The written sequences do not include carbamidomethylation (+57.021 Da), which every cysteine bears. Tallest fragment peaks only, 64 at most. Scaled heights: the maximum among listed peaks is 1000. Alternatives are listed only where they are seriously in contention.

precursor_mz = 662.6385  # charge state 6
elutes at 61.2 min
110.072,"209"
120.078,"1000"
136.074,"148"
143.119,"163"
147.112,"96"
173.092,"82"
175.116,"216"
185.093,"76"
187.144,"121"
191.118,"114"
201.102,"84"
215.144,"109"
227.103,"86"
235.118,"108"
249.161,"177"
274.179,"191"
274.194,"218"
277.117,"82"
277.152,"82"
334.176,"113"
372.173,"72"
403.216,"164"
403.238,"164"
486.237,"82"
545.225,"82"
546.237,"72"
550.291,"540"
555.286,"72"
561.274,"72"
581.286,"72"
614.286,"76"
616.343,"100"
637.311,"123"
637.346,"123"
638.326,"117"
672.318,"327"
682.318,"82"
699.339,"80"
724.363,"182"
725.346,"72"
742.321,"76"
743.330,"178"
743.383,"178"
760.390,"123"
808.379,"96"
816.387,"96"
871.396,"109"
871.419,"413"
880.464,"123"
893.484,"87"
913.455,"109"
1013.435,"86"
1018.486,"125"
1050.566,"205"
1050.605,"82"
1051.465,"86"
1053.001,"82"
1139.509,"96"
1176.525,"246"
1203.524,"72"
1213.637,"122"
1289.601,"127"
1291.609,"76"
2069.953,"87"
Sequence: KEIDDAAQFATTDPEPHLEELGHHIYSSDSSFEVR (strong)
Mods: none | Molecular formula: C173H256N46O62 | Error: -10.6 ppm | Cleavages seen: 11 of 34 | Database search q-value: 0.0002
Explained peaks: imm. H 110.072; imm. F 120.078; imm. Y 136.074; int AT 173.092; y1 175.116; int PE 227.103; b4-NH3 2+ 235.118; int IY-CO 249.161; int FE 277.117; int IY 277.152; y4 550.291; b12-H2O 2+ 637.311; b6 672.318; y6 724.363; b7-H2O 725.346; b8 871.419; y9 1013.435; b9 1018.486; y18 2+ 1053.001; y10 1176.525; y11 1289.601; b12 1291.609

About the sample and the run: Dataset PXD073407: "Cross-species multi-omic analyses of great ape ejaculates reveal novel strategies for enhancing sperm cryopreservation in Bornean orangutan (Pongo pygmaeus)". Organisms in this study: Pan troglodytes and Pongo pygmaeus. Sample conditions: material: sperm cells. The sample was digested using trypsin. The instrument in this experiment was Orbitrap Fusion.